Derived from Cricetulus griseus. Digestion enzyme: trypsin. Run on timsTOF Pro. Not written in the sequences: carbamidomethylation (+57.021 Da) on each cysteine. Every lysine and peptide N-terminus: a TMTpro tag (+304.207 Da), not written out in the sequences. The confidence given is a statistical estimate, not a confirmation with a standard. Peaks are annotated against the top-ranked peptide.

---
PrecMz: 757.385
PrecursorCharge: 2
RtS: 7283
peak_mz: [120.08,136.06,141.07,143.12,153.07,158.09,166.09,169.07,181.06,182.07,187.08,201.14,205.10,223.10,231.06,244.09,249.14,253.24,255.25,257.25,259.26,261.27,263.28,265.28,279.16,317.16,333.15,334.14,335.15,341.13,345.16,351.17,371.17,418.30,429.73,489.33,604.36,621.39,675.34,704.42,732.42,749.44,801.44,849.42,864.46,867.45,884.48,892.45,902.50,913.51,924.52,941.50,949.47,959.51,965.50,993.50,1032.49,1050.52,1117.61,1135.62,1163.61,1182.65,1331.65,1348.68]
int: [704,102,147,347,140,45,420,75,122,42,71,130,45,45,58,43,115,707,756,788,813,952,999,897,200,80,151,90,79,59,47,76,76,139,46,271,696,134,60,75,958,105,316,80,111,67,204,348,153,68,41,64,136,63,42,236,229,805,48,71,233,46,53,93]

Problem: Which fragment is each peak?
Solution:
  166.09 y1
  351.17 y3
  418.30 b1
  489.33 b2
  604.36 b3
  732.42 b4
  892.45 b5
  993.50 b6
  1050.52 b7
  1163.61 b8
  1348.68 b10
  333.15 y3-H2O
  334.14 y3-NH3
  1331.65 b10-NH3
  704.42 a4
  864.46 a5
  965.50 a6
  120.08 immonium F

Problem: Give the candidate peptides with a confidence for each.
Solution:
- LADQCTGLQGF: 0.99

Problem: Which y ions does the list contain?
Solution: y1 and y3.

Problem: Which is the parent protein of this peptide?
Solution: Tubulin alpha-1A chain (TUBA1A, P68362), residues 125 to 135 (other genes whose proteins hold it: 11).